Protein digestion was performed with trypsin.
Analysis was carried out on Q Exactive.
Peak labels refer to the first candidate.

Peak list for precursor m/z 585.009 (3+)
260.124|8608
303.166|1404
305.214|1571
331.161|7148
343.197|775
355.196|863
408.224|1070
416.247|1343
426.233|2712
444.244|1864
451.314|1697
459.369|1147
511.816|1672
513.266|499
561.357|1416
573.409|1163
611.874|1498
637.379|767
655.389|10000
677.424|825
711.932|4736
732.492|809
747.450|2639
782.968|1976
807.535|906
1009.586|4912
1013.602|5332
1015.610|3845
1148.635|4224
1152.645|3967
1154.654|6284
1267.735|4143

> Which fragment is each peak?
451.31 is y(1); 807.54 is y(4); 511.82 is y(7)^2+; 611.87 is y(9)^2+; 655.39 is y(10)^2+; 711.93 is y(11)^2+; 747.45 is y(12)^2+; 782.97 is y(13)^2+; 260.12 is b(3); 331.16 is b(4); 444.24 is b(5); 677.42 is y(3)-NH3; 426.23 is b(5)-H2O; 513.27 is b(6)-H2O; 303.17 is a(4); 416.25 is a(5); 343.20 is internal SAAL; 305.21 is cleaved tag

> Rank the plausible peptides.
TSAALSTVGSAISRK(tmtpro)
Conf.: 99%

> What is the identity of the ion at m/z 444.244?
mz=444.244; ion=b(5); description=the first 5 residues (TSAAL), charge 1+

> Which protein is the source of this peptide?
Tumor protein D54 (TPD52L2, O43399), residues 140 to 154.